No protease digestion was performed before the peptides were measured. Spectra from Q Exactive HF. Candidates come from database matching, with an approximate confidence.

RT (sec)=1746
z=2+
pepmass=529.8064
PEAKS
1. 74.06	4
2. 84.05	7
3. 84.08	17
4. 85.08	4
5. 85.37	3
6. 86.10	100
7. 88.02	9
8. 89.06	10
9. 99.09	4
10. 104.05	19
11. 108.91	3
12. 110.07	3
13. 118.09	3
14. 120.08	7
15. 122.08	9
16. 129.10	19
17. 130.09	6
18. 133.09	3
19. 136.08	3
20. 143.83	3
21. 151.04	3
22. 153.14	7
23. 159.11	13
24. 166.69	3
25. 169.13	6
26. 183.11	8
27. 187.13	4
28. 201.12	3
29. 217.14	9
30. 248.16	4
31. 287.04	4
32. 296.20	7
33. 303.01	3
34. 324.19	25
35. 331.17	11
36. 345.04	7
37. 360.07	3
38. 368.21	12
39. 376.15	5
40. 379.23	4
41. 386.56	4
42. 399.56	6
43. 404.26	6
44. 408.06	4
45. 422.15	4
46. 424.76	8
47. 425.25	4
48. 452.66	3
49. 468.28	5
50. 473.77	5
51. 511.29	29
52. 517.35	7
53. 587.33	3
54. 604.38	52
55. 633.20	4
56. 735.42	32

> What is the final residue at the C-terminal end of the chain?
Lysine, symbol K.

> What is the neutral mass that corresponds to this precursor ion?
1057.598 Da, from (m/z − 1.00728) × 2.

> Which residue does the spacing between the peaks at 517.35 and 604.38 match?
For a gap of 87.03, the match is serine (S), with residue mass 87.03.

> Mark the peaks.
y2 +TK 248.16
y3 +R 404.26
y4 +I 517.35
y5 +S 604.38
y6 +M 735.42
y6^2+ 368.21
y7^2+ +I 424.76
b3 +[-17.0265]-QVI 324.19
y1-H2O 129.10
y1-NH3 130.09
a1 84.05
a2 183.11
a3 296.20
int(SI) 201.12
imm T 74.06
imm K-NH3 84.08
imm L/I 86.10
imm M 104.05

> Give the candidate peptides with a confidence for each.
[-17.0265]-QVIMSIRTK 99%

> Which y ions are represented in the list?
y2, y3, y4, y5, y6 and y7.

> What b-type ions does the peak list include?
b3.

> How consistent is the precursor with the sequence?
The error is +2.7 ppm, given a calculated m/z of 529.8050.

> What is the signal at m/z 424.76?
The identity of the m/z 424.76 peak is y7^2+: the last 7 residues (IMSIRTK), charge 2+.